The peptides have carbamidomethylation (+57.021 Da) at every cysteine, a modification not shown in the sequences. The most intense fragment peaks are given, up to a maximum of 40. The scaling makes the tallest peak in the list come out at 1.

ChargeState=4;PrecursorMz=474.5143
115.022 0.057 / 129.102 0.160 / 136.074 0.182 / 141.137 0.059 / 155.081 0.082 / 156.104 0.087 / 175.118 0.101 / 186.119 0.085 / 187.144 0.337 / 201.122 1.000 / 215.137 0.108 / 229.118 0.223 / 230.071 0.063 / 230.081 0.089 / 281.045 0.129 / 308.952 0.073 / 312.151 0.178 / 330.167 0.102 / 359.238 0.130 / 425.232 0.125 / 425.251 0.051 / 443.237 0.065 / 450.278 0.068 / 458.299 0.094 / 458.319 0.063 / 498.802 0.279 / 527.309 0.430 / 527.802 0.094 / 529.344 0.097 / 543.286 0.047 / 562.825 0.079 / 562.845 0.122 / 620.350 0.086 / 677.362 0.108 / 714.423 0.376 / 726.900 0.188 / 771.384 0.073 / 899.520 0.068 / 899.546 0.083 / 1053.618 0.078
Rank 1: DITIVNDAGPGKGQAVALR (very high)
Mods: none
Formula: C81H139N25O27
Calculated mass: 1894.0272 Da
Matched intensity: 79%
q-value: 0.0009
Taxon: Vitis vinifera
Order not fixed by the main ion series: D1-I2, G11-K12, G13-Q14, A17-L18
Ion assignments:
- a2+, 201.122
- y11++, 527.309
- y7+, 714.423
- internal-IT-CO, 187.144
- y10++, 498.802
- b2+, 229.118
- y15++, 726.900
- b3-H2O+, 312.151
- y3+, 359.238
- b4-H2O+, 425.232
- internal-IT, 215.137
- y14++, 677.362
- b3+, 330.167
- y1+, 175.118
- y5+, 529.344
- y4+, 458.299
- y11++ isotope, 527.802
- internal-ND, 230.081
- y13++, 620.350
- y9+, 899.546
- internal-GP, 155.081
- y12++, 562.825
- y11+, 1053.618
- b7+, 771.384
- y9++, 450.278
- b4+, 443.237

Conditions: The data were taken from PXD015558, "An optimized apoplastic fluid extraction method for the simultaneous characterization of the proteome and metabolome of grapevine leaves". Organism(s): Vitis vinifera. Sample details: material: leaf apoplastic fluid; extract: apoplastic proteins, methanol/ammonium acetate precipitated, in-gel trypsin digest. The digest was prepared with trypsin. The instrument in this experiment was TripleTOF 6600.